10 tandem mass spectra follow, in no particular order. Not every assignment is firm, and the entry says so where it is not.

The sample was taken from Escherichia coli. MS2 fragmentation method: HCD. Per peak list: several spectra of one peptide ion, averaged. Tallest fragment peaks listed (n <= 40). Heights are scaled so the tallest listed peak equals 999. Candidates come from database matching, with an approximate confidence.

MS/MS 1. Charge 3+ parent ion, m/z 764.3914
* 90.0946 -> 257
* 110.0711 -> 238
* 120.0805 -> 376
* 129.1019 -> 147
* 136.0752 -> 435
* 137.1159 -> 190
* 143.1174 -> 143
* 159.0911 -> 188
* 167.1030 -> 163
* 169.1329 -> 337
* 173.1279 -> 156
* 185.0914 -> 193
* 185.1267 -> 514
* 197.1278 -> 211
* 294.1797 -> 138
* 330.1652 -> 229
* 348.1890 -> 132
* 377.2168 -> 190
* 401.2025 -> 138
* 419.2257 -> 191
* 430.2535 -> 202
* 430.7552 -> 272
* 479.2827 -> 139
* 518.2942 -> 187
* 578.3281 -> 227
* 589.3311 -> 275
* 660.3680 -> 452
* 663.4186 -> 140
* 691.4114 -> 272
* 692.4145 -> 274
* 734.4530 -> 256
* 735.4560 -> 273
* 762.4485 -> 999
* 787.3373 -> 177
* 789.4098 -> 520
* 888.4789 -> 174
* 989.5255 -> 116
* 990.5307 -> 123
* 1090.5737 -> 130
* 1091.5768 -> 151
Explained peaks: {"b2": 185.1267, "immonium Y": 136.0752}
Top candidate: AIVM[Oxidation]PN[Methylthio]LAPPVTTVEAAVAYR[Methylthio] (tentative)

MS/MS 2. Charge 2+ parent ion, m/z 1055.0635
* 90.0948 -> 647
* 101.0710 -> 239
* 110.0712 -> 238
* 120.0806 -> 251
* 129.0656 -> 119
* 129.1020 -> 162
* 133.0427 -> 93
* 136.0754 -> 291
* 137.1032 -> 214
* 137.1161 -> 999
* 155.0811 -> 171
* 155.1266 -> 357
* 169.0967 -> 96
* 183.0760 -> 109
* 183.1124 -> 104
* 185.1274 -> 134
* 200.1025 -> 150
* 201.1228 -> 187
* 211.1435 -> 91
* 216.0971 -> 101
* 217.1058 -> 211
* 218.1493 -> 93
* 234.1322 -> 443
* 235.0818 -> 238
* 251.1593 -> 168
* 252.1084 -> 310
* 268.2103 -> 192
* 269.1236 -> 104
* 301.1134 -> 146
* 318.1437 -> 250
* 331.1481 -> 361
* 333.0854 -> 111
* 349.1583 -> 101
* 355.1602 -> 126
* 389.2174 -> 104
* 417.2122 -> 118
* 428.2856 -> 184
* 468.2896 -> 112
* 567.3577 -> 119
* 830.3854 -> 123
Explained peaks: {"y1": 155.1266, "y2": 268.2103, "y5": 567.3577, "y1-H2O": 137.1161, "a2": 201.1228, "immonium F": 120.0806, "immonium Y": 136.0754}
Top candidate: LDNK[Label:13C(6)15N(2)]PGYVNTGFIDAEVLK[Label:13C(6)15N(2)] (tentative)

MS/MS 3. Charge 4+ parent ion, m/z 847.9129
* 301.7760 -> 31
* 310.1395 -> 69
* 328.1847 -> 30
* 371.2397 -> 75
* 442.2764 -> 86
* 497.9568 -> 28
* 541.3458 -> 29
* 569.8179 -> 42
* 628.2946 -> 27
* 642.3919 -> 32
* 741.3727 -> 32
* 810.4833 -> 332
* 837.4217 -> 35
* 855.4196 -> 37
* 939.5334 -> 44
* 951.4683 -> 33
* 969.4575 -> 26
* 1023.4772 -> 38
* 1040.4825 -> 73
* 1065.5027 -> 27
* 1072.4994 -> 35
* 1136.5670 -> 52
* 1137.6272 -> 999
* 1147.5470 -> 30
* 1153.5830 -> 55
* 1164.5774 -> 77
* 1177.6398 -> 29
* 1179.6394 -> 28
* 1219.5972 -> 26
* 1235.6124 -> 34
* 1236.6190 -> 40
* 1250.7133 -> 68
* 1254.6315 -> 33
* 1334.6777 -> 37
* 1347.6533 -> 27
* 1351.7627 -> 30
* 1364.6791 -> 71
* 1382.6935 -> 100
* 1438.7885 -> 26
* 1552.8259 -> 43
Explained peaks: {"y3": 371.2397, "y4": 442.2764, "y5": 541.3458, "y6": 642.3919, "y8": 810.4833, "y9": 939.5334, "y11": 1137.6272, "y12": 1250.7133, "y13": 1351.7627}
Top candidate: LT[Phospho]QPQNQQQLNNVAVNS[Phospho]TLPTEPATVAPVR (tentative) or LT[Phospho]QPQNQQQLNNVAVNST[Phospho]LPTEPATVAPVR (doubtful) or LTQPQNQQQLNNVAVNS[Phospho]T[Phospho]LPTEPATVAPVR (doubtful)
Same sequence; the site is what is uncertain.
Protein's organism: Escherichia coli

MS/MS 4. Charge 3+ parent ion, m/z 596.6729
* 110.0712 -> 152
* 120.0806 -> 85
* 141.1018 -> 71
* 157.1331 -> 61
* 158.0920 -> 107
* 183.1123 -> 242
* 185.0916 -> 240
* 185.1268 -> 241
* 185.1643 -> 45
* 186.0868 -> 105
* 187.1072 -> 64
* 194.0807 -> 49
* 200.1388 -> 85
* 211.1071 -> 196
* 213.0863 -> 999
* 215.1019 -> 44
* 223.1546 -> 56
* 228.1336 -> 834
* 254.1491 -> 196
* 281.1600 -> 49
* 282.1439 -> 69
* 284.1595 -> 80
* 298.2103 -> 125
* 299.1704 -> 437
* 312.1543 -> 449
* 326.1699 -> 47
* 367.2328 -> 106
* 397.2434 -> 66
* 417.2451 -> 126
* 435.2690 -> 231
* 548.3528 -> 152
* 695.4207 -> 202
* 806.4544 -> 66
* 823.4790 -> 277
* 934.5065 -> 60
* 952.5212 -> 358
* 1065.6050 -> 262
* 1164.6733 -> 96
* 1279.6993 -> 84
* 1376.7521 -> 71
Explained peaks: {"y1": 185.1268, "y2": 298.2103, "y3": 435.2690, "y4": 548.3528, "y5": 695.4207, "y6": 823.4790, "y7": 952.5212, "y8": 1065.6050, "y9": 1164.6733, "y10": 1279.6993, "y11": 1376.7521, "b2": 228.1336, "b3": 299.1704, "y6-NH3": 806.4544, "y7-H2O": 934.5065, "b2-NH3": 211.1071, "b3-H2O": 281.1600, "b3-NH3": 282.1439, "a2": 200.1388, "internal NA-CO": 158.0920, "internal PD-CO": 185.0916, "internal NA": 186.0868, "internal DV-CO": 187.1072, "internal PD": 213.0863, "internal DV": 215.1019, "internal PDV": 312.1543, "internal LPD": 326.1699, "immonium H": 110.0712, "immonium F": 120.0806}
Top candidate: LNALPDVLEQFIHLR[Label:13C(6)15N(4)] (confident)
Elemental formula: C76[13C]6H132N18[15N]4O22
Calculated monoisotopic mass: 1786.9969 Da
Protein's organism: Escherichia coli

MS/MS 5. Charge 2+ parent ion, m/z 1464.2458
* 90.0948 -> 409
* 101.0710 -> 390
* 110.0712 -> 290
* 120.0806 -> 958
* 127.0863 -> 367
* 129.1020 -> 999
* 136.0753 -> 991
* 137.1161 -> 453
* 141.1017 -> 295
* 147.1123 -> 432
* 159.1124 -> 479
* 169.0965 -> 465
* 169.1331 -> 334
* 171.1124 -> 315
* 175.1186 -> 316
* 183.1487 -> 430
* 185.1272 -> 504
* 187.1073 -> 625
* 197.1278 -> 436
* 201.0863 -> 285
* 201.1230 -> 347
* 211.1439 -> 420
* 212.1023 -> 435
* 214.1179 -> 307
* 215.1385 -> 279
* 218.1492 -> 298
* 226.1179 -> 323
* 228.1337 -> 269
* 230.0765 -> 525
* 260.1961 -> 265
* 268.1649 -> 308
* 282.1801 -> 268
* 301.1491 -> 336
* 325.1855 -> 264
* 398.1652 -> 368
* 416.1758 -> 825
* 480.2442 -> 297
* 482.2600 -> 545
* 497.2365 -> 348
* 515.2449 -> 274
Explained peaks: {"b2": 187.1073, "b3": 301.1491, "b4": 416.1758, "b5": 515.2449, "b2-H2O": 169.0965, "b4-H2O": 398.1652, "b5-H2O": 497.2365, "a2": 159.1124, "immonium Q": 101.0710}
Top candidate: SVNDVKADEQILDIGDASAQELAEILK[Carbamyl] (tentative)

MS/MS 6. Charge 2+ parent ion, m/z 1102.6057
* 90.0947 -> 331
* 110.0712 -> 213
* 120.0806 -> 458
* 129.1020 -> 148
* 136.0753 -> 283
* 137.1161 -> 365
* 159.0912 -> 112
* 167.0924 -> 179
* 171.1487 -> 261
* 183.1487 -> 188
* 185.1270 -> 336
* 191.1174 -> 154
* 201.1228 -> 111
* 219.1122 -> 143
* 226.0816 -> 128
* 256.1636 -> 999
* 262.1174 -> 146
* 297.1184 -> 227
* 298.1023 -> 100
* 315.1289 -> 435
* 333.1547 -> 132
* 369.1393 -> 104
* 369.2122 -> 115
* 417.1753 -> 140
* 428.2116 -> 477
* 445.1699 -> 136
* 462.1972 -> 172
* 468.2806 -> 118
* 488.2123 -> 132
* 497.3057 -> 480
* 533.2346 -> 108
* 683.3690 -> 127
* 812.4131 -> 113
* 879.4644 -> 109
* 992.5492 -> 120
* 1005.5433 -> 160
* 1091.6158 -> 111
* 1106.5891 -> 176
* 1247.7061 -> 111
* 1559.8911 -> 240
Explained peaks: {"y1": 185.1270, "y2": 256.1636, "y4": 428.2116, "y8": 879.4644, "y9": 992.5492, "y10": 1091.6158, "y12": 1247.7061, "b2": 219.1122, "b3": 333.1547, "b4": 462.1972, "b5": 533.2346, "b4-NH3": 445.1699, "a2": 191.1174, "internal FN": 262.1174, "internal NEA-H2O": 297.1184, "internal NEA": 315.1289, "internal PLTG": 369.2122, "internal PLTGV": 468.2806, "immonium F": 120.0806}
Top candidate: AFNEALPLTGVVLTK[Label:13C(6)15N(2)]VDGDAR[Label:13C(6)15N(4)] (confident)
Elemental formula: C85[13C]12H160N20[15N]6O31
Calculated monoisotopic mass: 2203.1968 Da
Protein's organism: Escherichia coli

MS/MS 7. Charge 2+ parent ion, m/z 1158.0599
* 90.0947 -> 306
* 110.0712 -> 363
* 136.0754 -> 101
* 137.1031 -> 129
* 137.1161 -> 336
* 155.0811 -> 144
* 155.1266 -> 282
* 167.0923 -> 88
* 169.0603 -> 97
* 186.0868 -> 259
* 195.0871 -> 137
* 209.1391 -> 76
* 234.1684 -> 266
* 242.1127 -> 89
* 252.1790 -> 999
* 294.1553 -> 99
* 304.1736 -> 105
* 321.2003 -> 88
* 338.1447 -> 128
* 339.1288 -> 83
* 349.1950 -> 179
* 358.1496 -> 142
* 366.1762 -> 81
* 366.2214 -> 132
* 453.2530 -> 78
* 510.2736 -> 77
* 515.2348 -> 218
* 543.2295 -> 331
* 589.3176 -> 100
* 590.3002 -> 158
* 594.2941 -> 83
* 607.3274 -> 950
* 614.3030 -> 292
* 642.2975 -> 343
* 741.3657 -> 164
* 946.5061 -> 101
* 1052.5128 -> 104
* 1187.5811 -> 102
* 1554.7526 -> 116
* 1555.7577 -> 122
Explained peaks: {"b2": 186.0868, "b5": 543.2295, "b6": 642.2975, "b7": 741.3657, "y16-H2O^2+": 946.5061, "b2-NH3": 169.0603, "a5": 515.2348, "a6": 614.3030, "internal PGS": 242.1127, "internal GHV": 294.1553, "internal YGH": 358.1496, "immonium H": 110.0712, "immonium Y": 136.0754}
Top candidate: GQYGHVVIDM[Carbamidomethyl]YPLE[Carbamidomethyl]PGSNPK (doubtful) or GQYGHVVID[Carbamidomethyl]M[Carbamidomethyl]YPLEPGSNPK (doubtful) or GQYGHVVIDM[Carbamidomethyl]YPLEPGSNPK[Carbamidomethyl] (doubtful)
Same sequence; the site is what is uncertain.

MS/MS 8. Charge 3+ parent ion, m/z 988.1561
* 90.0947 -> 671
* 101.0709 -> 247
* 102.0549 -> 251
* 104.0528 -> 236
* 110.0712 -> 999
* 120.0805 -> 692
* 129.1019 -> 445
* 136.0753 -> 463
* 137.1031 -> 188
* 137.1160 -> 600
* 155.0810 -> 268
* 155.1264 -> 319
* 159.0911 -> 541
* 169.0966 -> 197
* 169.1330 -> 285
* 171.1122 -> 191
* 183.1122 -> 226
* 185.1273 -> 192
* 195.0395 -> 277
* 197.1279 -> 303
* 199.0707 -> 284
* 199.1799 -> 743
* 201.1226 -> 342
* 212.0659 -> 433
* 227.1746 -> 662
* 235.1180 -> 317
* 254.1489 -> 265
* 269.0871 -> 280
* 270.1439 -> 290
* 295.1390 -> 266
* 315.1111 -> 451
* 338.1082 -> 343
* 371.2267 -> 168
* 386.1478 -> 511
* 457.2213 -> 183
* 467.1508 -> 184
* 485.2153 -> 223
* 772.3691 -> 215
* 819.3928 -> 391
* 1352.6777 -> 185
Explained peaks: {"b2": 227.1746, "y1-H2O": 129.1019, "y3-H2O^2+": 159.0911, "a2": 199.1799, "internal LLS[Carbamidomethyl]": 371.2267, "immonium E": 102.0549, "immonium M": 104.0528, "immonium H": 110.0712, "immonium Y": 136.0753}
Top candidate: ILLS[Carbamidomethyl]SM[Carbamidomethyl]PGCAVTEVEIDGVLH[Carbamidomethyl]EYSTK (doubtful)

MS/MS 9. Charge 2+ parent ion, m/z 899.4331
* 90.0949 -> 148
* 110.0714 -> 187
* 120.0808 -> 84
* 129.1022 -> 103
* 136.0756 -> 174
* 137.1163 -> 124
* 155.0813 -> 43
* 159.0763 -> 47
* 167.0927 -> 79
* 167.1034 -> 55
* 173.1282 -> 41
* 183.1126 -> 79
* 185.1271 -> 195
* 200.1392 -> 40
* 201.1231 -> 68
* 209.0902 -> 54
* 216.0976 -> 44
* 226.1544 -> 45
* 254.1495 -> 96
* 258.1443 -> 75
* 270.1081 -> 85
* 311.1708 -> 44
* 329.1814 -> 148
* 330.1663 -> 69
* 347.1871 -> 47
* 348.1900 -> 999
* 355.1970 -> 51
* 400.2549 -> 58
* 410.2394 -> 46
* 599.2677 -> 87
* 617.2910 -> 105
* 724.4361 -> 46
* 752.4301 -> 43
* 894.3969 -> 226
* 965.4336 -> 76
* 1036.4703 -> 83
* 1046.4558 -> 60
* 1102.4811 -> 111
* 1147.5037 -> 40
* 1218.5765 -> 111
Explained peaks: {"b2": 159.0763, "b4": 329.1814, "b3-H2O": 254.1495, "b4-H2O": 311.1708, "b5-H2O": 410.2394, "immonium Y": 136.0756}
Top candidate: ASLGVVM[Carbamidomethyl]AAGGYPGDYR[Carbamidomethyl] (tentative)

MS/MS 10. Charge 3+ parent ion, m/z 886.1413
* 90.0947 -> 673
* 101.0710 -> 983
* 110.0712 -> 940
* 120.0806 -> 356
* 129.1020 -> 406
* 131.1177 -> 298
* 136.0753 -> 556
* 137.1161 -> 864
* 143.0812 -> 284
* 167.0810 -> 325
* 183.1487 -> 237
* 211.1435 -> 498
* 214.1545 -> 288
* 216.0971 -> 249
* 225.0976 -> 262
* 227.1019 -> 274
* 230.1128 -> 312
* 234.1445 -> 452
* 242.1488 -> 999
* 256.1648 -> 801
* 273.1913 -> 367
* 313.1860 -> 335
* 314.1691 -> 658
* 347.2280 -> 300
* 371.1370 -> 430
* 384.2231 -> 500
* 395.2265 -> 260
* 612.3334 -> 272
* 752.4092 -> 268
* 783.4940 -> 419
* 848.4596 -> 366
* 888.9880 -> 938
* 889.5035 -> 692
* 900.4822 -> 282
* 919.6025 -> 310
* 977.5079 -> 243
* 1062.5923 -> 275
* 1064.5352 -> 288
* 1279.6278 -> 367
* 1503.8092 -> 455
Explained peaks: {"y7": 783.4940, "y8": 919.6025, "y13": 1503.8092, "y13^2+": 752.4092, "b3-NH3": 371.1370, "a1": 101.0710}
Top candidate: QMQVGGKDPLVPEENDK[Label:13C(6)15N(2)]TTVIALR[Label:13C(6)15N(4)] (tentative)